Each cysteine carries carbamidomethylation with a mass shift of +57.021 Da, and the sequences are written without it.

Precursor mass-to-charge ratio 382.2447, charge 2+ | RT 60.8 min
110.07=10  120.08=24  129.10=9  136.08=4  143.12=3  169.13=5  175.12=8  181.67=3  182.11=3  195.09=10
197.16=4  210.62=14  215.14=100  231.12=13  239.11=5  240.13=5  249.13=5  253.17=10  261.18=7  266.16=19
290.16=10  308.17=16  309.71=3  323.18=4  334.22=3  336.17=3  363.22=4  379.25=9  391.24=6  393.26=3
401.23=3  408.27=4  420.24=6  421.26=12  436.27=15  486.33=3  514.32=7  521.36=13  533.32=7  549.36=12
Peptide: KHGLIPV
Estimated confidence: 95%
Chemical formula: C36H62N10O8
Calculated mass: 762.4752 Da
Precursor mass error: -0.5 ppm
Explained intensity: 54%
Bonds covered: 4 of 6
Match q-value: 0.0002
Neutral mass: 762.475 Da
Annotation: 215.14 = y2 | 266.16 = b2 | 308.17 = internal-HGL | 436.27 = b4 | 521.36 = a5 | 549.36 = b5 | 421.26 = internal-HGLI | 195.09 = internal-HG | 110.07 = H immonium | 249.13 = b2-NH3 | 323.18 = b3 | 408.27 = a4

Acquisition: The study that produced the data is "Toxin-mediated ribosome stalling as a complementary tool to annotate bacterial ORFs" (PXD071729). Sample species: Mycobacterium tuberculosis H37Rv. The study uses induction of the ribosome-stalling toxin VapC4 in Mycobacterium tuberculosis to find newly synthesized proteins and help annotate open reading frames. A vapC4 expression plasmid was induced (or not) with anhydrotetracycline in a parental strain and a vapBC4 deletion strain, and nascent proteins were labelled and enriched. Protease for the digest: trypsin. Note that the instrument was Orbitrap Eclipse.